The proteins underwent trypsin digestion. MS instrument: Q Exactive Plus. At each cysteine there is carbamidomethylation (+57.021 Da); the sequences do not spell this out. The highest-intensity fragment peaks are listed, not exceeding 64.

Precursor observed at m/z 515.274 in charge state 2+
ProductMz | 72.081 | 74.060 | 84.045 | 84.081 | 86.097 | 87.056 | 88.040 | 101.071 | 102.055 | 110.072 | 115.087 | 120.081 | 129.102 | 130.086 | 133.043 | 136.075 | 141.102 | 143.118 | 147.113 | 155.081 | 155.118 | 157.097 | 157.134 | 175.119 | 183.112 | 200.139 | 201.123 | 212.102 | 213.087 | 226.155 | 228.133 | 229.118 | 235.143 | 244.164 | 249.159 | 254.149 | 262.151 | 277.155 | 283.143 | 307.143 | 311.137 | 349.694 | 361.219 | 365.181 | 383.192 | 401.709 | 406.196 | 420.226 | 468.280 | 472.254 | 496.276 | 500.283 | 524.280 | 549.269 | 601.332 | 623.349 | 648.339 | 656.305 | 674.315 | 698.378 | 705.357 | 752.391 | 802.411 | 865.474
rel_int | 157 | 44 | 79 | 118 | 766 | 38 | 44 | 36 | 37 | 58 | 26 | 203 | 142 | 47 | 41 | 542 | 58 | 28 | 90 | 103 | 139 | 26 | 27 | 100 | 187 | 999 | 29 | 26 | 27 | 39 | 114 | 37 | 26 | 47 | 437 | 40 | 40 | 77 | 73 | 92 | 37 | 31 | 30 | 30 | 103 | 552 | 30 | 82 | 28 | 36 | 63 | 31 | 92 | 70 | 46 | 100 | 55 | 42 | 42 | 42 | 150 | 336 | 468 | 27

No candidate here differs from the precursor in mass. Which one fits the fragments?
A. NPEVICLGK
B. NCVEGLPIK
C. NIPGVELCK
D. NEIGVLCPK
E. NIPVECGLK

Best fit: C
Matched fragment ions of the b and y series: 2 for A, 1 for B, 9 for C, 2 for D and 5 for E.

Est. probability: 0.99
Fragment annotation: 72.081 -> V immonium, 84.045 -> E-H2O immonium, 84.081 -> K-NH3 immonium, 86.097 -> L/I immonium, 87.056 -> a1, 102.055 -> E immonium, 129.102 -> y1-H2O, 130.086 -> y1-NH3, 133.043 -> C(cam) immonium, 147.113 -> y1, 155.081 -> int. PG, 157.097 -> int. GV, 200.139 -> a2, 201.123 -> int. VE-CO, 228.133 -> b2, 229.118 -> int. VE, 254.149 -> int. PGV, 307.143 -> y2, 365.181 -> b4-NH3, 383.192 -> int. PGVE, 401.709 -> y7^2+, 420.226 -> y3, 496.276 -> int. PGVEL, 549.269 -> y4, 648.339 -> y5, 656.305 -> int. PGVELC, 705.357 -> y6, 802.411 -> y7